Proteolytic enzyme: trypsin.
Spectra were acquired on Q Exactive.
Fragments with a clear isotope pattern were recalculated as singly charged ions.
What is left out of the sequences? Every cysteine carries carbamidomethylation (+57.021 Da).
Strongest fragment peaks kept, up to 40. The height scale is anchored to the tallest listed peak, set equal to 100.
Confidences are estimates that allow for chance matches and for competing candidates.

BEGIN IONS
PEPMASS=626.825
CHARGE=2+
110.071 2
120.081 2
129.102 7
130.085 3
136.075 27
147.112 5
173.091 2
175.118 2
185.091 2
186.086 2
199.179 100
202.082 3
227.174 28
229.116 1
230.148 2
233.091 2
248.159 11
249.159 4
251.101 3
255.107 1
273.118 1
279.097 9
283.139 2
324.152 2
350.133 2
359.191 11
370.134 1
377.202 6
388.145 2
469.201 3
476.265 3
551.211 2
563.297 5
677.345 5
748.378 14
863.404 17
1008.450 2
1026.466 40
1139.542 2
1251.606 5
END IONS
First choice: IIYDANSVETK [firm]
Elemental formula: C55H89N13O20 | Theoretical neutral mass: 1251.6347 Da | Cleavages seen: 10 of 10 | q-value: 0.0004 | Neutral mass: 1251.635 Da
Assignments: y1-H2O 129.102; y1-NH3 130.085; Y immonium 136.075; y1 147.112; AN internal 186.086; a2 199.179; NS internal 202.082; b2 227.174; VE internal 229.116; y2-H2O 230.148; y2 248.159; YD-CO internal 251.101; ANS-H2O internal 255.107; ANS internal 273.118; YD internal 279.097; YDA internal 350.133; y3-H2O 359.191; y3 377.202; DANS internal 388.145; y4 476.265; y5 563.297; y6 677.345; y7 748.378; y8 863.404; y9-H2O 1008.450; y9 1026.466; y10 1139.542